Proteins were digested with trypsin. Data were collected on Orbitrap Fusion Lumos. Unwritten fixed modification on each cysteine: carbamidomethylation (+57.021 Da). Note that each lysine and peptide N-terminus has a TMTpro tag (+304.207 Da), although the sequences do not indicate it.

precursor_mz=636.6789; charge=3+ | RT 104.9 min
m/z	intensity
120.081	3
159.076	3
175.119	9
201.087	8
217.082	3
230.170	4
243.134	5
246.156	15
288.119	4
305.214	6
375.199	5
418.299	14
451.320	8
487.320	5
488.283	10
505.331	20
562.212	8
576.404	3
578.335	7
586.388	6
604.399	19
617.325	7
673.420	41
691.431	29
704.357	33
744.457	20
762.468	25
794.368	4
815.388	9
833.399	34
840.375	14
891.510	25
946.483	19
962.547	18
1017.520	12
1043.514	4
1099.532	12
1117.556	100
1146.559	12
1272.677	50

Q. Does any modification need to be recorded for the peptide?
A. No, none.

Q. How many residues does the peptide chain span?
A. Residues: 15.

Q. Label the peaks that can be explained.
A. 175.119: y1, 246.156: y2, 375.199: y3, 488.283: y4, 617.325: y5, 704.357: y6, 833.399: y7, 946.483: y8, 1017.520: y9, 1146.559: y10, 418.299: b1, 505.331: b2, 604.399: b3, 691.431: b4, 762.468: b5, 891.510: b6, 962.547: b7, 815.388: y7-H2O, 487.320: b2-H2O, 586.388: b3-H2O, 673.420: b4-H2O, 744.457: b5-H2O, 576.404: a3, 159.076: SA internal, 201.087: AE internal, 217.082: ES internal, 243.134: LE internal, 288.119: SAE internal, 305.214: cleaved tag

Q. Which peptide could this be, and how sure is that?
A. LSVSAEALESELEAR 0.99